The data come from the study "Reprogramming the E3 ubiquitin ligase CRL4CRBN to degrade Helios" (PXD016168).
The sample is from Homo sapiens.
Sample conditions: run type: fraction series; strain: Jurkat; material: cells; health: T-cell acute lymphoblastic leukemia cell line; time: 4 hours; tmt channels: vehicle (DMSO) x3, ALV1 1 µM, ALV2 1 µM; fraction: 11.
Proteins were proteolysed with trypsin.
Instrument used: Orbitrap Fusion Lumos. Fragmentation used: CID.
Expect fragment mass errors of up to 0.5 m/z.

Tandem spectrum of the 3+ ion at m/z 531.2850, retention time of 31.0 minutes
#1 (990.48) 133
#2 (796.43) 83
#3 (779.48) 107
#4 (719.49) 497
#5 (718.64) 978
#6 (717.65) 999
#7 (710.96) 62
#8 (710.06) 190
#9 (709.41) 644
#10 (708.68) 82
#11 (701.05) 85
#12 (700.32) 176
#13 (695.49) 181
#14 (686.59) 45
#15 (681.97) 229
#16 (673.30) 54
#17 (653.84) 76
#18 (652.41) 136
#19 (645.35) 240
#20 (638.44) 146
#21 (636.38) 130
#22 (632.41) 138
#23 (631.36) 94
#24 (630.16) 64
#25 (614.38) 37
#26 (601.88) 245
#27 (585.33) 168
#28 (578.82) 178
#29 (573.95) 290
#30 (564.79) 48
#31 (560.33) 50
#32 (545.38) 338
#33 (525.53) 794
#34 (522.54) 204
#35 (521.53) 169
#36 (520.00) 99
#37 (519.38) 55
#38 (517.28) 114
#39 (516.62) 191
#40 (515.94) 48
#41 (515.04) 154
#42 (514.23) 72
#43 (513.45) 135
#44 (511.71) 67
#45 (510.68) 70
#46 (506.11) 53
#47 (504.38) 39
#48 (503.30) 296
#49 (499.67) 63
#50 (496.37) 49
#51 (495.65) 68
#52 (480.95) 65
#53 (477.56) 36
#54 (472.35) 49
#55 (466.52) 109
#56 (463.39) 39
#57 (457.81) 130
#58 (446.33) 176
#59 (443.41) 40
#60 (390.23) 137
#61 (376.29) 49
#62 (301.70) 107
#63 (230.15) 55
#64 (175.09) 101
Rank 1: (+229.16)-TDRPNFELSQR (confidence 99%)
Formula: C65[13C]4H111N20[15N]O22 | Theoretical neutral mass: 1590.8317 Da | Precursor error: +0.9 ppm | Bond coverage: 9 of 10 | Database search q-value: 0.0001 | Protein match: Outer kinetochore KNL1 complex subunit KNL1 (KNL1, Q8NG31) | Position in protein: 996-1006 | Order not fixed by the main ion series: P4-N5
Interpreted peaks: 525.53 = prec-H2O³⁺, 709.41 = b10²⁺, 545.38 = b7²⁺, 503.30 = y4, 573.95 = y9²⁺, 601.88 = b8²⁺, 645.35 = b9²⁺, 446.33 = b2, 585.33 = b3-NH3, 632.41 = y5, 390.23 = y3 or y6²⁺, 990.48 = y8, 636.38 = b9-H2O²⁺, 301.70 = b3²⁺, 779.48 = y6, 175.09 = y1, 631.36 = y10²⁺, 495.65 = y8²⁺, 480.95 = b6²⁺, 504.38 = y4+i, 614.38 = y5-H2O